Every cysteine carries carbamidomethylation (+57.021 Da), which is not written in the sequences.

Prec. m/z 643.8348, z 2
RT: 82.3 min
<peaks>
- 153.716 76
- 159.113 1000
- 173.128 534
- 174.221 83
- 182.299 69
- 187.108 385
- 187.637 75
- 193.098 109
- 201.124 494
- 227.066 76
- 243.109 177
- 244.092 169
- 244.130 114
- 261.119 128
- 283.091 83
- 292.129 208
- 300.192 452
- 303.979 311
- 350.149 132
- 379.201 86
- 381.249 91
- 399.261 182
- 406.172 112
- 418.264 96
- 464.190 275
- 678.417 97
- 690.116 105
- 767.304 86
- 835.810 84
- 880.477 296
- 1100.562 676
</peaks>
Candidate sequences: {"SVGYSDLFALSK": "90%"}
Formula: C59H91N13O19
Calculated monoisotopic mass: 1285.6554 Da
Mass error: -0.3 ppm
Explained intensity: 39%
Cleavages seen: 5 of 11
Observed mass: 1285.655 Da
Order not fixed by the main ion series: S1-V2, S5-D6, L7-F8, A9-K12
Explained peaks: {"159.11": "a2+", "187.11": "b2+", "244.13": "b3+", "418.26": "y4+", "678.42": "y6+", "880.48": "y8+", "1100.56": "y10+"}

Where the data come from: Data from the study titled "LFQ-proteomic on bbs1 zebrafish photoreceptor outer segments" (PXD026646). The specimen is from Danio rerio. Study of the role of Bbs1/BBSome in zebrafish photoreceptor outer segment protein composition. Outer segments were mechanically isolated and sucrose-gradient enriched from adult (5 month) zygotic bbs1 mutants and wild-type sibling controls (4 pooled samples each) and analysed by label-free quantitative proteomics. Proteins were subjected to digestion with trypsin. The instrument in this experiment was Q Exactive HF; ions were fragmented by HCD.